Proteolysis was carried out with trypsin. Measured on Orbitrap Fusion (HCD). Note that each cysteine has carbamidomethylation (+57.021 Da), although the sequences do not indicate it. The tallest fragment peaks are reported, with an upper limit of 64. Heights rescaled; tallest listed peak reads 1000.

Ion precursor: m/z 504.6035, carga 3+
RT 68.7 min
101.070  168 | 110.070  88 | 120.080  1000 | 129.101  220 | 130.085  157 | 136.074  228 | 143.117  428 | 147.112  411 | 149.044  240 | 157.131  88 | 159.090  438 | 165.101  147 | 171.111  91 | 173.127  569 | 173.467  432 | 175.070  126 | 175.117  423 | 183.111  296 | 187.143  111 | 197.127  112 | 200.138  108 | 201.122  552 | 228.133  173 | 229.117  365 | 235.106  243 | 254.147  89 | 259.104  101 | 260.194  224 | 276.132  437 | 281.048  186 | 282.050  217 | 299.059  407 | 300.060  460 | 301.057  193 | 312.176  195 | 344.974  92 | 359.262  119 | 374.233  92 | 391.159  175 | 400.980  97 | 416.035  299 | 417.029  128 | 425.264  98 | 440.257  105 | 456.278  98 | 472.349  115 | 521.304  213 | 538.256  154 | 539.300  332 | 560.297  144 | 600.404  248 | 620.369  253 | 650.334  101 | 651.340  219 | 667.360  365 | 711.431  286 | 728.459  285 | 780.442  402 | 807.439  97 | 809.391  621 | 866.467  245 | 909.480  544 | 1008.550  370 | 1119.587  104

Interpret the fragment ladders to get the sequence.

Precursor neutral mass is 1510.789 Da (m/z 504.6035, charge state 3+).

Beginning at water plus a proton (19.018), read the y ions from the C-terminus:
y1 175.117: +156.099 = R
y2 312.176: +137.059 = H
y3 425.264: +113.088 = L/I
y4 539.300: +114.036 = N
y5 667.360: +128.060 = Q
y6 780.442: +113.082 = L/I
y7 909.480: +129.038 = E
y8 1008.550: +99.070 = V
Delta (MH+ - last y): 503.25 = a stretch of undetermined residues

From these steps alone: {503.25}VELQNLHR. Each L may be isoleucine.

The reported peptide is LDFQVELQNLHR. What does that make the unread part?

- LDFQ: calculated 503.238, observed 503.25
Calculated mass 1510.789 Da; observed 1510.789 Da.

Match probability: 99%
Assigned peaks:
  120.080 immonium F
  201.122 a2
  909.480 y7
  175.117 y1
  780.442 y6
  1008.550 y8
  229.117 b2
  667.360 y5
  539.300 y4
  312.176 y2
  391.159 int(DFQ)
  101.070 immonium Q
  560.297 y9-NH3++
  1119.587 y9-NH3
  650.334 y5-NH3
  425.264 y3
  110.070 immonium H